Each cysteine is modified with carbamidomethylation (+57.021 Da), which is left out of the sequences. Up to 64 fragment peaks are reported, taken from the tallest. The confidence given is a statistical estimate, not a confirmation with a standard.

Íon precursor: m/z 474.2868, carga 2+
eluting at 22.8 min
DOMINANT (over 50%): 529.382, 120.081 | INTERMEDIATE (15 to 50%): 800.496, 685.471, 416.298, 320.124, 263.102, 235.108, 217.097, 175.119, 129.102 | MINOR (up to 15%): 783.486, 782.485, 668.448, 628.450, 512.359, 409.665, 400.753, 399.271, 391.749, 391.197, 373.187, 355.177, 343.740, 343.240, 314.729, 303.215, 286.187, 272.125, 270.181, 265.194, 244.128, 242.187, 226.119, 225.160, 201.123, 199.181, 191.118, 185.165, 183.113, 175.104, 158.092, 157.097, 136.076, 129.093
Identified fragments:
175.119	y1 +R
303.215	y2 +K
416.298	y3 +L
529.382	y4 +I
265.194	y4++
628.450	y5 +V
314.729	y5++
685.471	y6 +G
343.240	y6++
800.496	y7 +N[Deamidated]
400.753	y7++
263.102	b2 +FN[Deamidated]
320.124	b3 +G
158.092	y1-NH3
286.187	y2-NH3
399.271	y3-NH3
512.359	y4-NH3
668.448	y6-NH3
235.108	a2
129.102	internal GV-CO
157.097	internal GV
242.187	internal LK
270.181	internal GVI
272.125	internal N[Deamidated]GV
120.081	imm. F
Best hit: FN[Deamidated]GVILKR
Conf.: very high
Not ruled out: none
Mods: deamidation on N2
Monoisotopic mass: 946.5600 Da
Error: -1.0 ppm
Intensity explained: 85%
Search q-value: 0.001
Stretches of unproven order: none

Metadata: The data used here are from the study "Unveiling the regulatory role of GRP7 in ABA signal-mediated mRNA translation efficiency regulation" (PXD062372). Sample: Arabidopsis thaliana. The sample: material: seedlings, 3 days old; strain: Col-0; genotype: pACTIN2::FLAG-eL18y transgenic; extract: anti-FLAG immunoprecipitate; method: in-gel digest, nanoLC-MS/MS Q Exactive. Protein digestion was performed with trypsin. Fragmented by HCD.